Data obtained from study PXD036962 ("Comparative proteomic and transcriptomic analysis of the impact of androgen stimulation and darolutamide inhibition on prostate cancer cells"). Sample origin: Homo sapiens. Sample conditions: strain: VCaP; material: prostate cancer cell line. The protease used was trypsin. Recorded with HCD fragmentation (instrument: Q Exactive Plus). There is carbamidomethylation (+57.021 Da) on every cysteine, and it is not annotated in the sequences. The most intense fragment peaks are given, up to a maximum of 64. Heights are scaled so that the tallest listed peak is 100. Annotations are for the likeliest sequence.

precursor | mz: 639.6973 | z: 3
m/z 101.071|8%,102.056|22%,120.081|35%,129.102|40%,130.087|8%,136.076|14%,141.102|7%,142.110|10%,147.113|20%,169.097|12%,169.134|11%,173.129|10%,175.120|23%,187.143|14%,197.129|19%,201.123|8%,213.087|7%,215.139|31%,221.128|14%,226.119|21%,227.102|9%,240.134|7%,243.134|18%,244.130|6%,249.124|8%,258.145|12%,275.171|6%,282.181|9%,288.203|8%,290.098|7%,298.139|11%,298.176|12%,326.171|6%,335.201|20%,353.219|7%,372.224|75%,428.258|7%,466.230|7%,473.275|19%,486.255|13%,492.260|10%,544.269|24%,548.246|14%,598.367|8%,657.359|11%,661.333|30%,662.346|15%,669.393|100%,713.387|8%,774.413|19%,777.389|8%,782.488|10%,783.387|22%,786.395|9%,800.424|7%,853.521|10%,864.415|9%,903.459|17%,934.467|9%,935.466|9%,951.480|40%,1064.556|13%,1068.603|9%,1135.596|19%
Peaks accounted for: 669.393 is y6; 372.224 is y3; 129.102 is y1-H2O; 951.480 is b9; 215.139 is internal LE-CO; 783.387 is b7; 102.056 is E immonium; 226.119 is b2-H2O; 335.201 is y6(2+); 147.113 is y1; 197.129 is internal PV; 1135.596 is b11; 473.275 is y4; 243.134 is internal LE; 1064.556 is b10; 486.255 is b4; 298.176 is internal PVT; 169.097 is internal AP; 258.145 is y2-NH3; 169.134 is internal PV-CO; 298.139 is internal PEA; 853.521 is y8; 782.488 is y7; 173.129 is internal VT-CO; 282.181 is internal PAL; 227.102 is b2-NH3; 130.087 is y1-NH3; 201.123 is internal VT; 101.071 is Q immonium; 466.230 is internal PEAPA; 141.102 is internal AP-CO; 353.219 is internal APAL; 240.134 is internal APA; 244.130 is b2; 275.171 is y2
Call: DKLEPEAPALALPVTPQK
Estimated confidence: 99%
Modified residues: none
Elemental formula: C87H145N21O27
Theoretical neutral mass: 1916.0619 Da
Source protein: RNA polymerase II-associated protein 1 (RPAP1, Q9BWH6)
Species: Homo sapiens
Stretches of unproven order: D1-K2, L3-E4, P5-A7, P8-A9, P13-V14